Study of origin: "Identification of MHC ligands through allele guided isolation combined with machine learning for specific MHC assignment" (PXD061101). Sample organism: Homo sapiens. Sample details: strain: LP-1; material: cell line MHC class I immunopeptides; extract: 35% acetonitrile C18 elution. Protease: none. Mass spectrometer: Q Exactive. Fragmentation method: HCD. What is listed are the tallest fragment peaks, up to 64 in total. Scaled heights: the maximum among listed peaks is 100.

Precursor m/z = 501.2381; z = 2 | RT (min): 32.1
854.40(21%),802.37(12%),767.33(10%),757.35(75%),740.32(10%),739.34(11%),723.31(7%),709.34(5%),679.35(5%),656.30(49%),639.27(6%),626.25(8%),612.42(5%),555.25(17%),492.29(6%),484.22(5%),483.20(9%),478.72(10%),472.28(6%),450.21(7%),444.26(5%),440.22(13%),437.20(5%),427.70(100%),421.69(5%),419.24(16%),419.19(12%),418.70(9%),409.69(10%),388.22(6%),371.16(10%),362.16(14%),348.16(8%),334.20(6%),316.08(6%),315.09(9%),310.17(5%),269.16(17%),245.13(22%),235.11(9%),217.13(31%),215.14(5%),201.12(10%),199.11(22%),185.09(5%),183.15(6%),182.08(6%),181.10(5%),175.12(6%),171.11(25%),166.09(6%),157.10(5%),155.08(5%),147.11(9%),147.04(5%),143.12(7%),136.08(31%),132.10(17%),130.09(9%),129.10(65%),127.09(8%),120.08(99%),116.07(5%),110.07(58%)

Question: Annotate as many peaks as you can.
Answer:
132.10	y(1) +L
269.16	y(2) +H
440.22	y(4) +GN
555.25	y(5) +D
656.30	y(6) +T
757.35	y(7) +T
854.40	y(8) +P
427.70	y(8)(2+)
245.13	b(2) +FP
639.27	y(6)-NH3
739.34	y(7)-H2O
740.32	y(7)-NH3
418.70	y(8)-H2O(2+)
419.19	y(8)-NH3(2+)
217.13	a(2)
171.11	internal PT-CO
181.10	internal PT-H2O
199.11	internal PT
110.07	H immonium
120.08	F immonium

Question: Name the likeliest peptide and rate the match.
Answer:
1) FPTTDGNHL (prob. 0.99)

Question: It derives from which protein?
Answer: Inositol polyphosphate-4-phosphatase type I A (INPP4A, Q96PE3), residues 235 to 243.

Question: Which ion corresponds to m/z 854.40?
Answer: The ion observed at m/z 854.40 is y(8). It represents the last 8 residues (PTTDGNHL), charge 1+.